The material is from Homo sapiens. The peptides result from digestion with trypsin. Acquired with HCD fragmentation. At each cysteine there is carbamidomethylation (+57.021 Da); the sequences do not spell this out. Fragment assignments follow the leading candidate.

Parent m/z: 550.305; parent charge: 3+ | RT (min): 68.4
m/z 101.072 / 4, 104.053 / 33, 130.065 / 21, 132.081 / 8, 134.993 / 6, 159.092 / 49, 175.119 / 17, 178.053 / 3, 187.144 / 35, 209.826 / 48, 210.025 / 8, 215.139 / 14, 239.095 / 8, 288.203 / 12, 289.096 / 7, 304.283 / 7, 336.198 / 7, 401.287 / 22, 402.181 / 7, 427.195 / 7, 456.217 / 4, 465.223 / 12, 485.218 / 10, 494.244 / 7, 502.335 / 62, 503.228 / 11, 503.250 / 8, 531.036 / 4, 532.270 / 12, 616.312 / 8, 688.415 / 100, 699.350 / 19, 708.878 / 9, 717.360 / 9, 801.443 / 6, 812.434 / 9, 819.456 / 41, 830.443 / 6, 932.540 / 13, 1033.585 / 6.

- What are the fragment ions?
  175.119 → y1
288.203 → y2
401.287 → y3
502.335 → y4
688.415 → y5
819.456 → y6
932.540 → y7
1033.585 → y8
215.139 → b2
503.228 → b4
616.312 → b5
717.360 → b6
830.443 → b7
336.198 → y5-NH3(2+)
801.443 → y6-H2O
708.878 → y11-H2O(2+)
485.218 → b4-H2O
699.350 → b6-H2O
812.434 → b7-H2O
187.144 → a2
289.096 → int QC
402.181 → int LQC
101.072 → Q immonium
104.053 → M immonium
159.092 → W immonium

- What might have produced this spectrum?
  TLQCITLMWTLLR - 0.99

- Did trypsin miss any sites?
  No site was missed.

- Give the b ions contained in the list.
  b2, b4, b5, b6 and b7.